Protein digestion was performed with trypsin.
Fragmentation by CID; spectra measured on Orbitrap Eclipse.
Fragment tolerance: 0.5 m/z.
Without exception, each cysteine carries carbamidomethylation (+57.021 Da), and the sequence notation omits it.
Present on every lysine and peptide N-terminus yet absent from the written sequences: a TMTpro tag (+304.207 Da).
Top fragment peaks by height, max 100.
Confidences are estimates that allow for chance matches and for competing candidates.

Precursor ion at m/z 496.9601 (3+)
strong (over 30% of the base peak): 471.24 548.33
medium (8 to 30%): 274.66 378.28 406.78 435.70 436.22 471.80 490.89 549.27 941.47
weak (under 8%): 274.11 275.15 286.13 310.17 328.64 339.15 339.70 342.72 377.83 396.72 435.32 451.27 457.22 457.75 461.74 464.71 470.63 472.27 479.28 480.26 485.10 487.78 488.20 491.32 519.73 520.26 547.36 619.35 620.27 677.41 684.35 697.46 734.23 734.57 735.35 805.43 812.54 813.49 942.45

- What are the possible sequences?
  HELADAPK
Match confidence: confident

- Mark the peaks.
  y2++ 274.66 | b2++ 286.13 | y3++ 310.17 | b3++ 342.72 | b4++ 378.28 | b5++ 435.70 | y1 451.27 | b6++ 471.24 | precursor-H2O+++ 490.89 | b7++ 519.73 | y2 548.33 | y2 13C 549.27 | y3 619.35 | y3 13C 620.27 | y5 805.43 | b6 941.47 | b6 13C 942.45

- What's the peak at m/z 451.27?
  What appears at m/z 451.27 is y1, namely the last residue (K), charge 1+.